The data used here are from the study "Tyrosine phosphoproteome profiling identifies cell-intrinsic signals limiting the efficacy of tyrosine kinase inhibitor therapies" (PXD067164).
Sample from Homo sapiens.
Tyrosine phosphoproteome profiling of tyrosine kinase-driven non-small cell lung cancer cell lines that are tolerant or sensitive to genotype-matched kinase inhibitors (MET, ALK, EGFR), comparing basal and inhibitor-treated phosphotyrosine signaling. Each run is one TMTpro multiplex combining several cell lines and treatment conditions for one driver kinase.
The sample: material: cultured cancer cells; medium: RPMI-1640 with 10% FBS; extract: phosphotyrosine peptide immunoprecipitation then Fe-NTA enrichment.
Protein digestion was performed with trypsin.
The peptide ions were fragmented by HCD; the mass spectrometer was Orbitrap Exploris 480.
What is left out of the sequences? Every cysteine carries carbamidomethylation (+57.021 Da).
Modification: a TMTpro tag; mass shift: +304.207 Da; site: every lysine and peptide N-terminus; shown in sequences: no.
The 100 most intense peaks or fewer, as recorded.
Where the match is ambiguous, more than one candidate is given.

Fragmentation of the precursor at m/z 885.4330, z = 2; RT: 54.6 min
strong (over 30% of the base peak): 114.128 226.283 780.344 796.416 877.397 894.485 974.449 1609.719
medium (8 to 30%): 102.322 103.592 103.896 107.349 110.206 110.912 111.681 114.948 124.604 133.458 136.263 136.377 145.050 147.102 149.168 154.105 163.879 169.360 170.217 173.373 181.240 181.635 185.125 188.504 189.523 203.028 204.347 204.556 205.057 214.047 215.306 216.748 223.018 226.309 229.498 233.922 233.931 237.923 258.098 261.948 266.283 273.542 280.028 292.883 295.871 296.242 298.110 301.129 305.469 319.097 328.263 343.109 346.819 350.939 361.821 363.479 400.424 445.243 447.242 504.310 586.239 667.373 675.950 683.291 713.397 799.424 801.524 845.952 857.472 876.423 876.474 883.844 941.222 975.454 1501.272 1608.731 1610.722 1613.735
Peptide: QAYEPPPPPAY[Phospho]R, probability 0.99
Mods: phosphorylation on Y11; Molecular formula: C73[13C]7H118N17[15N]2O24P; Monoisotopic mass: 1768.8510 Da; Error: +0.2 ppm; Backbone bonds with an ion: 7 of 11; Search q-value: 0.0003; Protein match: Thyroid receptor-interacting protein 6 (TRIP6, Q15654); Location: 121-132; Measured neutral mass: 1768.851 Da
Assignments: b2 at 504.310 | y4 at 586.239 | b3 at 667.373 | y5 at 683.291 | y6 at 780.344 | b4 at 796.416 | parent-H2O^2 at 876.423 | y7 at 877.397 | y8 at 974.449 | y8 iso1 at 975.454